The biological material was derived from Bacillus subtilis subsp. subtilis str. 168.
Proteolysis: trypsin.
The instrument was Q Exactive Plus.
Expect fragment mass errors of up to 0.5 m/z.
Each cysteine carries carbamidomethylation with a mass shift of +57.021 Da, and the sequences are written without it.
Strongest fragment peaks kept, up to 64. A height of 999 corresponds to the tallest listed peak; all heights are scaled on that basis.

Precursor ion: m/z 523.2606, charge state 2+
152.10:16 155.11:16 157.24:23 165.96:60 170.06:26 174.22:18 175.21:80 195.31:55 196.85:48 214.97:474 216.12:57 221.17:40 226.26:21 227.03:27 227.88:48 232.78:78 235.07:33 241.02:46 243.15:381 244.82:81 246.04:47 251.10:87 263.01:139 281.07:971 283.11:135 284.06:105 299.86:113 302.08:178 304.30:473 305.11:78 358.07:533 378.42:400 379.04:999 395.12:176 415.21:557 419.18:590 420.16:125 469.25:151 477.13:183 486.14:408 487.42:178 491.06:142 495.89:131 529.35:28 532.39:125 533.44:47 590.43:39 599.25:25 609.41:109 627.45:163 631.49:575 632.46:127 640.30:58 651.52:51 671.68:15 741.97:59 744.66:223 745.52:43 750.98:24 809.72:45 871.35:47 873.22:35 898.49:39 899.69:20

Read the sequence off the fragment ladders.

Precursor (2+) at m/z 523.2606: neutral mass 1044.507 Da.

y ions, from the C-terminus, starting at water plus a proton (19.018):
y1 175.21: +156.19 = R
y2 304.30: +129.09 = E
y3 419.18: +114.88 = D
y4 532.39: +113.21 = L/I
y5 631.49: +99.10 = V
y6 744.66: +113.17 = L/I
Interval from the last y ion to the full peptide (MH+): 300.85 = a gap consistent with D + W

The b series goes from the N-terminus, and its starting value is a proton (1.007):
b? 302.08: +301.07 = a gap consistent with D + W
b? 415.21: +113.13 = L/I
b? 627.45: +212.24 = a gap consistent with D + P, or L/I + V
b? 871.35: +243.90 = a gap consistent with D + E, or F + P, or L/I + M, or M(+15.99) + P
Difference between MH+ less water and the last b ion: 156.15 = R

So far the sequence reads <301.07>LVLDER, with masses in place of the unread parts. Mass does not tell L from I, so L stands for either.

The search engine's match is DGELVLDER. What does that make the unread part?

DGE weighs 301.091, for the gap of 301.07.
Its calculated mass is 1044.509 Da, and the precursor gives 1044.507.

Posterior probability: 98%
Ions assigned: 155.11 (b2-H2O), 157.24 (y1-H2O), 175.21 (y1), 302.08 (b3), 304.30 (y2), 415.21 (b4), 419.18 (y3), 420.16 (y3 isotope), 532.39 (y4), 533.44 (y4 isotope), 609.41 (b6-H2O), 627.45 (b6), 631.49 (y5), 632.46 (y5 isotope), 744.66 (y6), 745.52 (y6 isotope), 871.35 (b8)